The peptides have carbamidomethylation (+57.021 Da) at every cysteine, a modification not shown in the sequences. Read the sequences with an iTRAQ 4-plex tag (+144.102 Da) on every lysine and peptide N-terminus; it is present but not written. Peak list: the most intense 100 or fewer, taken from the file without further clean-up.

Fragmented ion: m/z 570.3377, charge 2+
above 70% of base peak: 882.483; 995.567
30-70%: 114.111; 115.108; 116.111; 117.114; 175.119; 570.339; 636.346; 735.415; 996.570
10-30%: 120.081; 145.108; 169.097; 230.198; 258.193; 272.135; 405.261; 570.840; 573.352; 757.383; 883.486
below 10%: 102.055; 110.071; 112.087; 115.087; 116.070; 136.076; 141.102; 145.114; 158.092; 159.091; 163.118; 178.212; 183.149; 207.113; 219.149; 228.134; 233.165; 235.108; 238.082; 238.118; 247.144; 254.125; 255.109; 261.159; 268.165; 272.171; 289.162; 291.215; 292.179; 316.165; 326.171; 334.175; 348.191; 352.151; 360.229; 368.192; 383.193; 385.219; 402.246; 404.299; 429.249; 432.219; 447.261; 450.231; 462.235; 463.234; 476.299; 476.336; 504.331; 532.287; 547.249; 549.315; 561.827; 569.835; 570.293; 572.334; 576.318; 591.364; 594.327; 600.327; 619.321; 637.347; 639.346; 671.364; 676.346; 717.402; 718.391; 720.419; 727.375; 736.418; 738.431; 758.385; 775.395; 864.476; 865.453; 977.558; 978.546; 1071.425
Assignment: LFVSFLNR
Certainty: 99%
Other candidates: none in contention
Molecular formula: C52[13C]3H86N13[15N]O12
Calculated mass: 1138.6621 Da
Precursor error: -1.1 ppm
Intensity explained: 70%
Bond coverage: 7 of 7
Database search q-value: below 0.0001
Neutral mass: 1138.661 Da
Stretches of unproven order: none
Peak assignments:
mz,ion
112.087,imm. R-NH3
114.111,reporter ion
115.108,reporter ion
116.111,reporter ion
117.114,reporter ion
120.081,imm. F
145.108,tag ion
158.092,y1-NH3+
175.119,y1+
207.113,int(SF-CO)
219.149,int(FV-CO)
228.134,int(LN)
230.198,a1+
233.165,int(FL-CO)
235.108,int(SF)
247.144,int(FV)
258.193,b1+
261.159,int(FL)
272.135,y2-NH3+
289.162,y2+
316.165,int(FVS-H2O)
334.175,int(FVS)
348.191,int(SFL)
385.219,y3-NH3+
402.246,y3+
405.261,b2+
447.261,int(VSFL)
462.235,int(SFLN)
476.336,a3+
504.331,b3+
532.287,y4-NH3+
549.315,y4+
561.827,prec-NH3++
570.339,prec++
570.840,prec++ isotope
573.352,b4-H2O+
591.364,b4+
619.321,y5-NH3+
636.346,y5+
637.347,y5+ isotope
717.402,y6-H2O+
718.391,y6-NH3+
720.419,b5-H2O+
735.415,y6+
736.418,y6+ isotope
738.431,b5+
864.476,y7-H2O+
865.453,y7-NH3+
882.483,y7+
883.486,y7+ isotope

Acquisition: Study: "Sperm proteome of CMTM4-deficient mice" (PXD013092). The sample under study is from Mus musculus. Conditions of this sample: material: sperm; itraq mix: Cmtm4 knockout and wild type. The proteins were cleaved with trypsin. What were the spectra measured on? Q Exactive.